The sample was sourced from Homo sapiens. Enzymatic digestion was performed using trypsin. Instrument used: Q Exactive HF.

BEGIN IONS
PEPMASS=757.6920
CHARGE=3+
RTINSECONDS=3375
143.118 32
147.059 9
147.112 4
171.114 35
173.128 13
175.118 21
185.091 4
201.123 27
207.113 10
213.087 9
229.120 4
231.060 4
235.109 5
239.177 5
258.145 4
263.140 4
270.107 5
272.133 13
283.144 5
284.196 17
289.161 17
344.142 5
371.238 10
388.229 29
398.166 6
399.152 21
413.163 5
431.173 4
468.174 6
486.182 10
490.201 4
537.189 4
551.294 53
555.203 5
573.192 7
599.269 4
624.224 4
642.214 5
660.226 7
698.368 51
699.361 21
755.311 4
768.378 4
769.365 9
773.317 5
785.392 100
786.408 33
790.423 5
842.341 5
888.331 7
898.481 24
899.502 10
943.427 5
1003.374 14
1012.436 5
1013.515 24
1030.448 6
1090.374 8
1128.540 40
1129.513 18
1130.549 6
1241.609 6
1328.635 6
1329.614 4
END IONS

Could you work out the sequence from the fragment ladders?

The neutral mass of the precursor (m/z 757.6920, 3+) is 2270.054 Da.

From the C-terminus, the y series, with water plus one proton (19.018) as its origin:
y1 175.118: +156.100 = R
y2 289.161: +114.043 = N
y3 388.229: +99.068 = V
y4 551.294: +163.065 = Y
y5 698.368: +147.074 = F
y6 785.392: +87.024 = S
y7 898.481: +113.089 = L/I
y8 1013.515: +115.034 = D
y9 1128.540: +115.025 = D
y10 1241.609: +113.069 = L/I
y11 1328.635: +87.026 = S
MH+ - last y ion: 942.43 = a gap, left open

b ions read from the N-terminal end; the starting point is a proton (1.007):
b2 171.114: +170.107 = a gap, perhaps A + V, or G + L/I
b3 284.196: +113.082 = L/I
b 769.365: +485.169 = a gap, left open
b 943.427: +174.062 = possibly S + S
b 1030.448: +87.021 = S

Sequence with mass gaps: [170.107 Da]L[485.169 Da][174.062 Da]SLDDLSFYVNR. L stands for leucine or isoleucine, which have the same mass.

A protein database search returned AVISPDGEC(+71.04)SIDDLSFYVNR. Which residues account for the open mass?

AV weighs 170.106, for the gap of 170.107.
SPDGE weighs 485.176, for the gap of 485.169.
C(+71.04) weighs 174.046, for the gap of 174.062.
Peptide mass: 2270.053 Da (calculated).

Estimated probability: 0.90
Explained peaks: 175.118: y1 +R; 289.161: y2 +N; 388.229: y3 +V; 551.294: y4 +Y; 698.368: y5 +F; 785.392: y6 +S; 898.481: y7 +L; 1013.515: y8 +D; 1128.540: y9 +D; 1241.609: y10 +I; 1328.635: y11 +S; 171.114: b2 +AV; 284.196: b3 +I; 769.365: b8; 943.427: b9 +C(+71.04); 1030.448: b10 +S; 272.133: y2-NH3; 768.378: y6-NH3; 1012.436: b10-H2O; 143.118: a2; 173.128: int IS-CO; 185.091: int SP; 201.123: int IS; 207.113: int SF-CO; 213.087: int PD; 229.120: int ID; 231.060: int DD; 235.109: int SF; 263.140: int YV; 270.107: int PDG; 344.142: int IDD; 399.152: int PDGE; 431.173: int SIDD; 573.192: int PDGEC(+71.04); 660.226: int PDGEC(+71.04)S